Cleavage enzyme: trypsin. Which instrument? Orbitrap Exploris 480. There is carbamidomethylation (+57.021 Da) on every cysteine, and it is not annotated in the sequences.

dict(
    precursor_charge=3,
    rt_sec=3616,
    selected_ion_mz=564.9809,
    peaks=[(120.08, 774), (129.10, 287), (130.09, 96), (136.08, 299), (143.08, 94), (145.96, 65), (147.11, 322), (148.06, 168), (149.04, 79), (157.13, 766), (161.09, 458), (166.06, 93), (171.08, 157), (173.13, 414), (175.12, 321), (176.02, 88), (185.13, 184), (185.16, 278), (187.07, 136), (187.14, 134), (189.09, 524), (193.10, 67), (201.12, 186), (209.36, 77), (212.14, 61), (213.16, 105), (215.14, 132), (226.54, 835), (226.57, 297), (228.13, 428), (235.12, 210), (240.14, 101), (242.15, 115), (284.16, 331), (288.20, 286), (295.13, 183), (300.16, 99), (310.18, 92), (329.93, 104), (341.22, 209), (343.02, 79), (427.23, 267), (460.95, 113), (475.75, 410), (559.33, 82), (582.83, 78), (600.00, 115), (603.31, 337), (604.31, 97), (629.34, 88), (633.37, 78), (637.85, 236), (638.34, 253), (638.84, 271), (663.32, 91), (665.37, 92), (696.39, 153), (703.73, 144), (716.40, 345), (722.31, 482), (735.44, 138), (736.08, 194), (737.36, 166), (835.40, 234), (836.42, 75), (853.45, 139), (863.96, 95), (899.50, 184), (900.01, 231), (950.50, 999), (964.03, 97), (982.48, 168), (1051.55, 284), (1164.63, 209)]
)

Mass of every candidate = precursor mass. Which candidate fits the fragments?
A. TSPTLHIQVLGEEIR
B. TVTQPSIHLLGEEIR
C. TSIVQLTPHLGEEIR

It's C: TSIVQLTPHLGEEIR. b and y ions matched: 6 for A, 7 for B and 14 for C.

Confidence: confident
Annotated peaks:
ion	m/z
a2	161.09
b2-H2O	171.08
y1	175.12
b2	189.09
b3-H2O	284.16
y2	288.20
int(LGE)	300.16
int(IVQ)	341.22
y7++	427.23
y8++	475.75
y10++	582.83
y5	603.31
y11-H2O++	637.85
y11-NH3++	638.34
b12++	638.84
y12++	696.39
y6	716.40
y7-NH3	836.42
y7	853.45
y8	950.50
y9	1051.55
y10	1164.63